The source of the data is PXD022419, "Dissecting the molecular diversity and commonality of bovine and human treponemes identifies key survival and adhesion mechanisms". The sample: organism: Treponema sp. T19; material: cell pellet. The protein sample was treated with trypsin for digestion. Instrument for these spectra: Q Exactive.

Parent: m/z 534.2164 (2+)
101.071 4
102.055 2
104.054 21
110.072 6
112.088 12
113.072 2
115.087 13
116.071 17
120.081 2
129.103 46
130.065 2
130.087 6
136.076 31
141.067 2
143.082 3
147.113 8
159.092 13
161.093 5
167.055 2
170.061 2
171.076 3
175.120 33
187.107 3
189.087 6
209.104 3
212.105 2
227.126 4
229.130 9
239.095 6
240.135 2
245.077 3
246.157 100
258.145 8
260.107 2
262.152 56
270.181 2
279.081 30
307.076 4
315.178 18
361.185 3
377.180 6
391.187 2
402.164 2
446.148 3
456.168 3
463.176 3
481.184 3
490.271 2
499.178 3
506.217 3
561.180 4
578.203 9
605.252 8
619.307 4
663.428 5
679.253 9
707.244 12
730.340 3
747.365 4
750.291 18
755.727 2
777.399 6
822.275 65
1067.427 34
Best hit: C(pyrocam)YRDEDAR [75%]; or something unlisted [25%]
Measured neutral mass: 1066.418 Da
Interpreted peaks:
101.071 4 n/a
102.055 2 imm. E
104.054 21 n/a
110.072 6 n/a
112.088 12 imm. R-17
113.072 2 n/a
115.087 13 n/a
116.071 17 n/a
120.081 2 n/a
129.103 46 n/a
130.065 2 n/a
130.087 6 n/a
136.076 31 imm. Y
141.067 2 n/a
143.082 3 n/a
147.113 8 n/a
159.092 13 n/a
161.093 5 n/a
167.055 2 n/a
170.061 2 n/a
171.076 3 n/a
175.120 33 y1
187.107 3 n/a
189.087 6 n/a
209.104 3 n/a
212.105 2 n/a
227.126 4 n/a
229.130 9 y2-17
239.095 6 n/a
240.135 2 n/a
245.077 3 int DE
246.157 100 y2
258.145 8 n/a
260.107 2 n/a
262.152 56 n/a
270.181 2 n/a
279.081 30 a2
307.076 4 b2
315.178 18 n/a
361.185 3 y3
377.180 6 n/a
391.187 2 n/a
402.164 2 n/a
446.148 3 b3-17
456.168 3 n/a
463.176 3 b3
481.184 3 n/a
490.271 2 n/a
499.178 3 n/a
506.217 3 n/a
561.180 4 b4-17
578.203 9 b4
605.252 8 y5
619.307 4 n/a
663.428 5 n/a
679.253 9 a5
707.244 12 b5
730.340 3 n/a
747.365 4 n/a
750.291 18 n/a
755.727 2 n/a
777.399 6 n/a
822.275 65 b6
1067.427 34 precursor